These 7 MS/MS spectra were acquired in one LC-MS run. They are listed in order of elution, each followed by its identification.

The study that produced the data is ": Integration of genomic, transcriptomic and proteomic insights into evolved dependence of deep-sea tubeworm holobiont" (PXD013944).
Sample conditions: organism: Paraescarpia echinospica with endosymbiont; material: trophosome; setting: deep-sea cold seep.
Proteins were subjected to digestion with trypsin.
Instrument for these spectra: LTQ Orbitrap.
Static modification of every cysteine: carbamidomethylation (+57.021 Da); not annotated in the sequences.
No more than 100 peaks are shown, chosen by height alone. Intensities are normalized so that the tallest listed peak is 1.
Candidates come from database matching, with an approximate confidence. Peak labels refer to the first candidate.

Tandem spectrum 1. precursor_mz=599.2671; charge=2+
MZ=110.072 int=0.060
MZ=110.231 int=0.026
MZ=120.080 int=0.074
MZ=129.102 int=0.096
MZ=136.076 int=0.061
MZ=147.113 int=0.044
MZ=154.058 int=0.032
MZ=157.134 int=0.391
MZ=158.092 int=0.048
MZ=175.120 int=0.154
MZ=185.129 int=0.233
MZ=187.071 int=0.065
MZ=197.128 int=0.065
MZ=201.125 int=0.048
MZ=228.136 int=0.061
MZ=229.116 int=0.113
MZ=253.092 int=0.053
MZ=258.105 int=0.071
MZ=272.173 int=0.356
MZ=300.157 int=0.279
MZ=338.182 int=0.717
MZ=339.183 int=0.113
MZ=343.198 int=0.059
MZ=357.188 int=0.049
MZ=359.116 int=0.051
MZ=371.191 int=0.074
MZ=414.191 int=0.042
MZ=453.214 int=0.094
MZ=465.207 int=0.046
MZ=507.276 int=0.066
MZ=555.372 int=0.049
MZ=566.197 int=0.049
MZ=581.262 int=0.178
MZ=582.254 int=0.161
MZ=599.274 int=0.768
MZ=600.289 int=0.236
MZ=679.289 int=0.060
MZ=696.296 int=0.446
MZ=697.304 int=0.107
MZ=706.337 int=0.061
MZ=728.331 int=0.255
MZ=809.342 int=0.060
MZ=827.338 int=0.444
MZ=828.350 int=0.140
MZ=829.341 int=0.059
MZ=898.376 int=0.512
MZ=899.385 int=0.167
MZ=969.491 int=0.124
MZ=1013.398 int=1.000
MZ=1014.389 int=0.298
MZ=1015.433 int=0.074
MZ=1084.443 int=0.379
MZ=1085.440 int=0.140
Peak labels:
175.120  y(1) +R
338.182  y(2) +Y
453.214  y(3) +D
582.254  y(4) +E
696.296  y(5) +N
827.338  y(6) +M
898.376  y(7) +A
1013.398  y(8) +D
1084.443  y(9) +A
185.129  b(2) +LA
300.157  b(3) +D
371.191  b(4) +A
158.092  y(1)-NH3
157.134  a(2)
343.198  a(4)
187.071  int AD
136.076  Y immonium
339.183  y(2) isotope
697.304  y(5) isotope
899.385  y(7) isotope
1085.440  y(9) isotope
Peptide matches:
  LADAMNEDYR (secure, 99%)
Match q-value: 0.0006
Stretches of unproven order: none

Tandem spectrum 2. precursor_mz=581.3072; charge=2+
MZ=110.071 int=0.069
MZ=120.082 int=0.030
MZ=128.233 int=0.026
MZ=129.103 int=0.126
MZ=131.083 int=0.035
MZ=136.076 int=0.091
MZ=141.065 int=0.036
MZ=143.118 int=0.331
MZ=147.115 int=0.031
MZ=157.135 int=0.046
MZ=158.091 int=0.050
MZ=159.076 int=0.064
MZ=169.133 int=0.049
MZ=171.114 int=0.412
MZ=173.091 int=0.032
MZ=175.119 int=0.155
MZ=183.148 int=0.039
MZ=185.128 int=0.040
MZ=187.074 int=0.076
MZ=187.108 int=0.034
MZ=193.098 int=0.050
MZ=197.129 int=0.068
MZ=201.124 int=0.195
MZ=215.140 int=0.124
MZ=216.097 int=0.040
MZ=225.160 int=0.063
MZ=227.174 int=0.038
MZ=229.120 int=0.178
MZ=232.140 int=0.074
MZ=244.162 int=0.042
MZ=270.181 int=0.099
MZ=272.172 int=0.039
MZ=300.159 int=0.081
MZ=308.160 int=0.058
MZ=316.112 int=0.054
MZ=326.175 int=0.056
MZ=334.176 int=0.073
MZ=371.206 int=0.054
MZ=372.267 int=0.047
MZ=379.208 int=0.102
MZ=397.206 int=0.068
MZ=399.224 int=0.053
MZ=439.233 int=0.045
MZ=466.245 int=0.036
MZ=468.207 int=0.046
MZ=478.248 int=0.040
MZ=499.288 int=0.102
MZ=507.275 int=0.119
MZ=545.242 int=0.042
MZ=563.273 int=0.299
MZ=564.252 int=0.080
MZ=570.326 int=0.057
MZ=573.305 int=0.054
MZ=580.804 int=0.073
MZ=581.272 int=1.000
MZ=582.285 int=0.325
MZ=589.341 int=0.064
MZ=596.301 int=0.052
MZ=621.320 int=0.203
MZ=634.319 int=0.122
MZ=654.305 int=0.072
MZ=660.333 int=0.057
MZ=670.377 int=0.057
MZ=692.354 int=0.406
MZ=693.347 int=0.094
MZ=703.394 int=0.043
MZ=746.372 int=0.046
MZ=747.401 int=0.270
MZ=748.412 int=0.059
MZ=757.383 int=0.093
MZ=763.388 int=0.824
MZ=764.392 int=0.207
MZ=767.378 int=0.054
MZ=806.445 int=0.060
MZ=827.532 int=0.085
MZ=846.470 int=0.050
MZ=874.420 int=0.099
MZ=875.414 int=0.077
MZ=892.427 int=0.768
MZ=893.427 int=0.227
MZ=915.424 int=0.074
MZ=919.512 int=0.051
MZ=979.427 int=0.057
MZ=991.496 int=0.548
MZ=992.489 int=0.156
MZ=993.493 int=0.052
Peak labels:
175.119  y(1) +R
232.140  y(2) +G
379.208  y(3) +F
507.275  y(4) +Q
621.320  y(5) +N
692.354  y(6) +A
763.388  y(7) +A
892.427  y(8) +E
991.496  y(9) +V
171.114  b(2) +AV
270.181  b(3) +V
399.224  b(4) +E
158.091  y(1)-NH3
746.372  y(7)-NH3
874.420  y(8)-H2O
143.118  a(2)
201.124  int VE-CO
229.120  int VE
120.082  F immonium
764.392  y(7) isotope
893.427  y(8) isotope
Peptide matches:
  AVVEAANQFGR (secure, 99%)
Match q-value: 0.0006
Stretches of unproven order: A1-V2

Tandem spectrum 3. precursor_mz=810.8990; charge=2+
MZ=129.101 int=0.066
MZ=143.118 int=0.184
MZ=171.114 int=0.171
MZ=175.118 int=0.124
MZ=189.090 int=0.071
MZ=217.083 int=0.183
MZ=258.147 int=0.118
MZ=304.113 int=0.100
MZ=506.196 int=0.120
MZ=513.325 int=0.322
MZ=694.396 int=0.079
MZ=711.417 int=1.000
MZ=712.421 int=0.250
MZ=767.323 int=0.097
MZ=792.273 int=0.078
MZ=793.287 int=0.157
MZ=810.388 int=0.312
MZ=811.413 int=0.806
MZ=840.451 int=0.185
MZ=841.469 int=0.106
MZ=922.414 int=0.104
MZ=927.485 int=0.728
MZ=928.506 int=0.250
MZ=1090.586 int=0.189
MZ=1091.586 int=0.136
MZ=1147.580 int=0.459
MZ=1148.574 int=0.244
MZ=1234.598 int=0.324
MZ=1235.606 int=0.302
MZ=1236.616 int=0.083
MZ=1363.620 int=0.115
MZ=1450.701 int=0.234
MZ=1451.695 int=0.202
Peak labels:
175.118  y(1) +R
513.325  y(4) +PIQ
711.417  y(6) +PT
840.451  y(7) +E
927.485  y(8) +S
1147.580  y(10) +GY
1234.598  y(11) +S
1450.701  y(13) +SE
171.114  b(2) +AV
258.147  b(3) +S
694.396  y(6)-NH3
143.118  a(2)
189.090  int SE-CO
217.083  int SE
304.113  int SES
712.421  y(6) isotope
1148.574  y(10) isotope
1235.606  y(11) isotope
1236.616  y(11) 2nd isotope
1451.695  y(13) isotope
Peptide matches:
  AVSESGYSEPTPIQR (secure, 99%)
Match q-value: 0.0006
Stretches of unproven order: A1-V2, G6-Y7, P10-T11, P12-Q14

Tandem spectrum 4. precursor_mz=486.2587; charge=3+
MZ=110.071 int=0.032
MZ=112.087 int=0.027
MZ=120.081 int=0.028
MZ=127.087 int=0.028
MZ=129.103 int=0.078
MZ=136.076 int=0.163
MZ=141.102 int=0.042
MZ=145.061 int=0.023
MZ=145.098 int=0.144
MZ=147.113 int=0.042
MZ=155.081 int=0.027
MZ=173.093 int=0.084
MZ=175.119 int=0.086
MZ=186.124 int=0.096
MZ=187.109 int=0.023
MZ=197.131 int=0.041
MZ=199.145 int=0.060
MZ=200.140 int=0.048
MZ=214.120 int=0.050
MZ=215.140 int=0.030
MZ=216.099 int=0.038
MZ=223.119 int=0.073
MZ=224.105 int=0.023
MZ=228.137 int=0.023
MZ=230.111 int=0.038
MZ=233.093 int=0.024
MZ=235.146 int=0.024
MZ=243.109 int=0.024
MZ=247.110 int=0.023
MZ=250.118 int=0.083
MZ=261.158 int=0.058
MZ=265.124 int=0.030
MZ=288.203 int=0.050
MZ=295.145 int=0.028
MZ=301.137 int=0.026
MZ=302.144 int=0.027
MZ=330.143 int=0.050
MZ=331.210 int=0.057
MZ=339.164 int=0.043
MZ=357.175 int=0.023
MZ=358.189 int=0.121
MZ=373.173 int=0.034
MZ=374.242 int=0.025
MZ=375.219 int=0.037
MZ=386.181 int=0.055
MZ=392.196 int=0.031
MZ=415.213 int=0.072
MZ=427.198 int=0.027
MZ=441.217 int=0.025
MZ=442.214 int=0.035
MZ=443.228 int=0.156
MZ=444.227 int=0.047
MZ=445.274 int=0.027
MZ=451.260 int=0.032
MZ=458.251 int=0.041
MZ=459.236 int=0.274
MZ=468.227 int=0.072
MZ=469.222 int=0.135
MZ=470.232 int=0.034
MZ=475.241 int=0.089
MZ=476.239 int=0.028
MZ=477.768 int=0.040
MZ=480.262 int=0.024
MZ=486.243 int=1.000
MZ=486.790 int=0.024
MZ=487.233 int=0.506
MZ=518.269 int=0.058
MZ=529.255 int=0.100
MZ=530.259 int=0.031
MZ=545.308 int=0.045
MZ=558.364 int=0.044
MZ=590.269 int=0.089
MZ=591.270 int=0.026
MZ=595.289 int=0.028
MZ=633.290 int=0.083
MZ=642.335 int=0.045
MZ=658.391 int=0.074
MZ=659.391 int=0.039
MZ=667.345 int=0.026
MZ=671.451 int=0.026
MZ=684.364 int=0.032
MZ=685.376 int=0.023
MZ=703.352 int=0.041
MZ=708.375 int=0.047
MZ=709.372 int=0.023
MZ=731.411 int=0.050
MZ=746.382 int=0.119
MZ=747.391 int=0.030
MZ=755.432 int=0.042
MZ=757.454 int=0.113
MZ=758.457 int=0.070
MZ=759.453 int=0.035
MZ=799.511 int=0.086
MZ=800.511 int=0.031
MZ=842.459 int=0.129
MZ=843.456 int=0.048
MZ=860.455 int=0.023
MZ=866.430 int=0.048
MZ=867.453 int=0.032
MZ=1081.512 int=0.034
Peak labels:
147.113  y(1) +K
261.158  y(2) +N
392.196  y(3) +M
529.255  y(4) +H
642.335  y(5) +I
755.432  y(6) +L
842.459  y(7) +S
173.093  b(2) +AT
129.103  y(1)-H2O
684.364  y(13)-H2O^2+
155.081  b(2)-H2O
145.098  a(2)
480.262  precursor-H2O^3+
110.071  H immonium
530.259  y(4) isotope
843.456  y(7) isotope
Peptide matches:
  ATSGANLSLIHMNK (secure, 99%)
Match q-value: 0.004
Stretches of unproven order: A1-T2, S3-L7

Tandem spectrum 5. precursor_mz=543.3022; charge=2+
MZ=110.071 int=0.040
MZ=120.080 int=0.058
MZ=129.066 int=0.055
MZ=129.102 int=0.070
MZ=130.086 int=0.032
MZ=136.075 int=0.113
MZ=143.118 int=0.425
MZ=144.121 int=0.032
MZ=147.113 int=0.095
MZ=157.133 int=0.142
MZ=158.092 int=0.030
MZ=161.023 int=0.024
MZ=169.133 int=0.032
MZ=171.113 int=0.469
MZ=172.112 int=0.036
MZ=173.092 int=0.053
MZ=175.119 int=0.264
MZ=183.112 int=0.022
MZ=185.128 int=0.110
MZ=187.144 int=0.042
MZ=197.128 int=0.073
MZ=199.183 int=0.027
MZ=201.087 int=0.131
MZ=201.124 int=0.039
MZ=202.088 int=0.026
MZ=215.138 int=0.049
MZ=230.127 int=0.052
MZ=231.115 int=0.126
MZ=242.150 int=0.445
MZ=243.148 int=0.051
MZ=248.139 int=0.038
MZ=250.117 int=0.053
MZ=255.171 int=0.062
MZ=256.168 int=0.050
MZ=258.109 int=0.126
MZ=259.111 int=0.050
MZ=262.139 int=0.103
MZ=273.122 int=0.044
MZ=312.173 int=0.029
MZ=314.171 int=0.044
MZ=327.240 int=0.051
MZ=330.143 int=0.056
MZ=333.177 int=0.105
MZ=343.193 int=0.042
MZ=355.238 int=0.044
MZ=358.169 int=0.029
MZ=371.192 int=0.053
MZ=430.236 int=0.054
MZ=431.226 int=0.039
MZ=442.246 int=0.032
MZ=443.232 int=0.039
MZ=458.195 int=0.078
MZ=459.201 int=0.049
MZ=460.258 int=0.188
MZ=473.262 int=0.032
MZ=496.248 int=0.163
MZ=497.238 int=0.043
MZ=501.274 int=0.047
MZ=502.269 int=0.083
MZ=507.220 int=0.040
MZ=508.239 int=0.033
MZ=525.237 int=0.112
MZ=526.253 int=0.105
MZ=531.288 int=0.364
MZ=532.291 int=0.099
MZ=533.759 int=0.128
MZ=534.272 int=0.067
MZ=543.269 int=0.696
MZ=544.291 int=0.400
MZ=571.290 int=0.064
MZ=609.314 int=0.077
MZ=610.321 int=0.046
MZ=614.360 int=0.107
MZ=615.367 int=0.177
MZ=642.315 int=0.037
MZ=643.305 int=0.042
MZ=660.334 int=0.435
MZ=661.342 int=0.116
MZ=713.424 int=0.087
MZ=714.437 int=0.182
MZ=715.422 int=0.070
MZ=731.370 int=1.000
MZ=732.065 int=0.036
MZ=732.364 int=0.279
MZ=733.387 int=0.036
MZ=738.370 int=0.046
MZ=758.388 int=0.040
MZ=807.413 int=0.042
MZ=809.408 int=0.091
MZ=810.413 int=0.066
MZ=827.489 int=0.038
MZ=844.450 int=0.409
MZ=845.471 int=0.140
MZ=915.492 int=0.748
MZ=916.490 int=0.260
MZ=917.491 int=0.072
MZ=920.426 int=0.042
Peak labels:
175.119  y(1) +R
460.258  y(4) +GLD
531.288  y(5) +A
660.334  y(6) +E
731.370  y(7) +A
844.450  y(8) +L
915.492  y(9) +A
171.113  b(2) +AV
242.150  b(3) +A
355.238  b(4) +L
158.092  y(1)-NH3
273.122  y(2)-NH3
442.246  y(4)-H2O
642.315  y(6)-H2O
643.305  y(6)-NH3
143.118  a(2)
327.240  a(4)
129.066  int AG
157.133  int AL-CO
173.092  int AE-CO
185.128  int AL
201.087  int AE
256.168  int ALA
258.109  int EAG
314.171  int LAE
371.192  int EAGL
144.121  a(2) isotope
202.088  int AE isotope
259.111  int EAG isotope
532.291  y(5) isotope
661.342  y(6) isotope
916.490  y(9) isotope
917.491  y(9) 2nd isotope
Peptide matches:
  AVALAEAGLDR (secure, 99%)
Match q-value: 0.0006
Stretches of unproven order: A1-V2, G8-D10

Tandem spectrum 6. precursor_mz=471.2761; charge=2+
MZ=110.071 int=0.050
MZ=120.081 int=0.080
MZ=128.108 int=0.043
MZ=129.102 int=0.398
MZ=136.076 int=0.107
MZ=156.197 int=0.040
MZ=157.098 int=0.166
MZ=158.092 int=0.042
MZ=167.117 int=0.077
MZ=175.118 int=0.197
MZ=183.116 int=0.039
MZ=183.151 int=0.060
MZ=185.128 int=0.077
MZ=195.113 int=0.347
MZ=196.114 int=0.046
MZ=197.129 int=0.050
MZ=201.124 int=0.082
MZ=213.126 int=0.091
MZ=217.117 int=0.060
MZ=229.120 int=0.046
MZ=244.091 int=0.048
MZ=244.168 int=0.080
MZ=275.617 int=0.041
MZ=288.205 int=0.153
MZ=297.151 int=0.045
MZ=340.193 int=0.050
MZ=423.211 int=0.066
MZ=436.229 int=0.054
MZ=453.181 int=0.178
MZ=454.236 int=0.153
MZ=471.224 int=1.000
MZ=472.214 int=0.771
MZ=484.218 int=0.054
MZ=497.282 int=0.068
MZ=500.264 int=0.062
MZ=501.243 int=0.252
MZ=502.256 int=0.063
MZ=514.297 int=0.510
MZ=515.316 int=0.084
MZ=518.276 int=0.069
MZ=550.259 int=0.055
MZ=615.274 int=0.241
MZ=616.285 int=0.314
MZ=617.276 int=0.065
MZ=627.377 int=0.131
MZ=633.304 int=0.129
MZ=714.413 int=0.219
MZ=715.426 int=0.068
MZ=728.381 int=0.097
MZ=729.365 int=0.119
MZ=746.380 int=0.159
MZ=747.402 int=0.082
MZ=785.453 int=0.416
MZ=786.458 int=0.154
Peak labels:
175.118  y(1) +R
288.205  y(2) +L
514.297  y(4) +PE
627.377  y(5) +L
714.413  y(6) +S
785.453  y(7) +A
157.098  b(2) +GV
158.092  y(1)-NH3
297.151  b(4)-H2O
129.102  a(2)
786.458  y(7) isotope
Peptide matches:
  GVASLPELR (secure, 99%)
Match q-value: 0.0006
Stretches of unproven order: G1-V2, P6-E7

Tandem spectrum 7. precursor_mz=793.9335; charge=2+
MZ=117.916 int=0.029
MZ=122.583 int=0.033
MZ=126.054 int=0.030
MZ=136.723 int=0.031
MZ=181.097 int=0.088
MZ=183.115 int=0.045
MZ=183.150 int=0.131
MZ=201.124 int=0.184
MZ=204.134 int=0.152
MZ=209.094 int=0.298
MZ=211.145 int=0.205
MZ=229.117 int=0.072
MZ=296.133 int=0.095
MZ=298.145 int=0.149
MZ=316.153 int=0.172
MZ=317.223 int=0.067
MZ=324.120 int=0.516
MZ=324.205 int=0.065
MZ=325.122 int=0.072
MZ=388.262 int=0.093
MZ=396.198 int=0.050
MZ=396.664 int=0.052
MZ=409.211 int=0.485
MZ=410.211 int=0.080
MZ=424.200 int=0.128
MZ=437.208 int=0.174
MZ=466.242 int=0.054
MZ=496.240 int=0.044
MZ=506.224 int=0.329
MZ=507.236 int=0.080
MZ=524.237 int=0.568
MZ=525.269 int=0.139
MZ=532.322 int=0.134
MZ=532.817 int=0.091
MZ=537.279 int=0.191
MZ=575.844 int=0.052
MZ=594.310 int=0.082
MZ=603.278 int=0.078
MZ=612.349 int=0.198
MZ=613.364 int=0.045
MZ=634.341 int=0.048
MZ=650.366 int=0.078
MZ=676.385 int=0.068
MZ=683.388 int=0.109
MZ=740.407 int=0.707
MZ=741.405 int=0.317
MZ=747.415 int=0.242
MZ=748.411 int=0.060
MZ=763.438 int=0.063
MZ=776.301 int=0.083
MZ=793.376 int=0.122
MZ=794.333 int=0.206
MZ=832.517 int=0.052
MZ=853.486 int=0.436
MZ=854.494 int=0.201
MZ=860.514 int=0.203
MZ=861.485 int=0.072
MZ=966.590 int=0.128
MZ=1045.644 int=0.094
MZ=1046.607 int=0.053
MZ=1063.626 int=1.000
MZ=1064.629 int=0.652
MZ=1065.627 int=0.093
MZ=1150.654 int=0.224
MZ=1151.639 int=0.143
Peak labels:
204.134  y(2) +GK
317.223  y(3) +L
388.262  y(4) +A
612.349  y(6) +SH
683.388  y(7) +A
740.407  y(8) +G
853.486  y(9) +I
966.590  y(10) +L
1063.626  y(11) +P
532.322  y(11)^2+
1150.654  y(12) +S
575.844  y(12)^2+
209.094  b(2) +(pyro)-QP
324.120  b(3) +D
437.208  b(4) +L
524.237  b(5) +S
1046.607  y(11)-NH3
506.224  b(5)-H2O
603.278  b(6)-H2O
181.097  a(2)
409.211  a(4)
496.240  a(5)
183.115  int LS-H2O
183.150  int PL-CO
201.124  int LS
211.145  int PL
229.117  int DL
316.153  int DLS
325.122  b(3) isotope
410.211  a(4) isotope
741.405  y(8) isotope
854.494  y(9) isotope
1064.629  y(11) isotope
1065.627  y(11) 2nd isotope
Peptide matches:
  (pyro)-QPDLSPLIGASHALGK (secure, 99%)
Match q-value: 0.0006
Stretches of unproven order: Q1-P2, S11-H12, G15-K16